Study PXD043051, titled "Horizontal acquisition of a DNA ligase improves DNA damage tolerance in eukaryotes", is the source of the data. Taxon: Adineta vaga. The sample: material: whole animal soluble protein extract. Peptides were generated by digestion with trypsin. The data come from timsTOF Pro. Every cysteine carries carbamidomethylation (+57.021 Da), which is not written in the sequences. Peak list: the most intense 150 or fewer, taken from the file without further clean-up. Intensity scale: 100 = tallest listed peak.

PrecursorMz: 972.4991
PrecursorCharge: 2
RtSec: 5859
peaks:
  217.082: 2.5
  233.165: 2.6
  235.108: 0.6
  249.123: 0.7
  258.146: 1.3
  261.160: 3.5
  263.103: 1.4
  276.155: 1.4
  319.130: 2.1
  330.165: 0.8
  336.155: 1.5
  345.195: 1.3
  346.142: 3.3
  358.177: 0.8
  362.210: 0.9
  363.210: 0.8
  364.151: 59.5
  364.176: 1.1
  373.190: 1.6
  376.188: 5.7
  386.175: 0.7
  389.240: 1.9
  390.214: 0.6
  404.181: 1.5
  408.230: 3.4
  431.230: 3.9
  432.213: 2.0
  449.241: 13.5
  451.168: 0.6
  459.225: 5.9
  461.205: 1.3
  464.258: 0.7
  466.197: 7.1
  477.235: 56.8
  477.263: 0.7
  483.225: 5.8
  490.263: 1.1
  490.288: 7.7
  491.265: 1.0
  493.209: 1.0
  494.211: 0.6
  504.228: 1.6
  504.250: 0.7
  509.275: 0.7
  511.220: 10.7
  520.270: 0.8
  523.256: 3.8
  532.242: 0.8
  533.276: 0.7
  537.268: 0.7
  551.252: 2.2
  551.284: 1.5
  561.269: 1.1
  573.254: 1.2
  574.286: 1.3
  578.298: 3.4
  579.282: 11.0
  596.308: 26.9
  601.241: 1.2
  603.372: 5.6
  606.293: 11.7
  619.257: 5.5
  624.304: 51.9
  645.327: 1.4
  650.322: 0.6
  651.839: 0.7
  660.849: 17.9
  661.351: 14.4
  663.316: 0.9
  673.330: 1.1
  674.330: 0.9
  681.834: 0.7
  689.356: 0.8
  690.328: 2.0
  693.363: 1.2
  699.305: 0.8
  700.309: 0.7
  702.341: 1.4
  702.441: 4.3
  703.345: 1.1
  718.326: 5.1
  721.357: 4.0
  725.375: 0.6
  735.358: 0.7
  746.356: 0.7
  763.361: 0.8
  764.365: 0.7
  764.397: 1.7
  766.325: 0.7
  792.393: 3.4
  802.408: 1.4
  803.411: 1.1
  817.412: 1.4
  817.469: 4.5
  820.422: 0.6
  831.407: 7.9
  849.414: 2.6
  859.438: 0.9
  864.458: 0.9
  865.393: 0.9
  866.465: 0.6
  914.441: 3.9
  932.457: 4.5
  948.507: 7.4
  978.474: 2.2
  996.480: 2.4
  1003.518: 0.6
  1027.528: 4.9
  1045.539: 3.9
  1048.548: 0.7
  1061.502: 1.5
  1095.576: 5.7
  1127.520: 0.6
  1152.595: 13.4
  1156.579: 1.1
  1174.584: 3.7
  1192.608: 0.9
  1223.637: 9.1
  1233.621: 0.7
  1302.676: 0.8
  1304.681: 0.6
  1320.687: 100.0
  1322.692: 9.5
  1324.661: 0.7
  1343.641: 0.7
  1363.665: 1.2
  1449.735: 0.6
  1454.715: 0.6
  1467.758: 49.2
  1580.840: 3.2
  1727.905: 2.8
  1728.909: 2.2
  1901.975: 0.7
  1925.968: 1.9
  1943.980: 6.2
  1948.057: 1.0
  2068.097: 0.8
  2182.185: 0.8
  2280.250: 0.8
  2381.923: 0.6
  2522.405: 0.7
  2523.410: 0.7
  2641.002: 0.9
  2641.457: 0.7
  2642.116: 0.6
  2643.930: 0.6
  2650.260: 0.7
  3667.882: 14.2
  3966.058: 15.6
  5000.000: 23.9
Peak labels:
* 217.082 = b(2)
* 233.165 = int(FL-CO)
* 235.108 = int(DF-CO)
* 258.146 = y(2)-H2O
* 261.160 = int(FL)
* 263.103 = int(DF)
* 276.155 = y(2)
* 336.155 = a(3)
* 346.142 = b(3)-H2O
* 364.151 = b(3)
* 373.190 = int(FPAG)
* 376.188 = int(DFL)
* 389.240 = y(3)
* 408.230 = int(FLF)
* 449.241 = a(4)
* 451.168 = int(GFMD)
* 459.225 = b(4)-H2O
* 477.235 = b(4)
* 490.288 = y(4)
* 493.209 = int(FMDV)
* 494.211 = int(FMDV) isotope
* 504.228 = int(PAGFM)
* 523.256 = int(DFLF)
* 596.308 = a(5)
* 603.372 = y(5)
* 606.293 = b(5)-H2O
* 619.257 = int(PAGFMD)
* 624.304 = b(5)
* 651.839 = y(12)-H2O 2+
* 660.849 = y(12) 2+
* 661.351 = y(12) 2+ isotope
* 693.363 = a(6)
* 702.441 = y(6)
* 721.357 = b(6)
* 725.375 = y(13)-H2O 2+
* 764.397 = a(7)
* 792.393 = b(7)
* 817.469 = y(7)
* 831.407 = b(8)-H2O
* 849.414 = b(8)
* 864.458 = y(15) 2+
* 948.507 = y(8)
* 978.474 = b(9)-H2O
* 996.480 = b(9)
* 1095.576 = y(9)
* 1127.520 = b(10)
* 1152.595 = y(10)
* 1223.637 = y(11)
* 1302.676 = y(12)-H2O
* 1320.687 = y(12)
* 1449.735 = y(13)-H2O
* 1454.715 = b(13)
* 1467.758 = y(13)
* 1580.840 = y(14)
* 1727.905 = y(15)
* 1728.909 = y(15) isotope
* 1943.980 = precursor
Suggested sequence: TDFLFPAGFMDVITIEK
Probability correct: 99%
Chemical formula: C92H138N18O26S
Precursor error: +4.4 ppm
Share of listed intensity explained: 73%
Bonds covered: 14 of 16
Observed mass: 1942.984 Da
Order taken from the database: T1-D2, E16-K17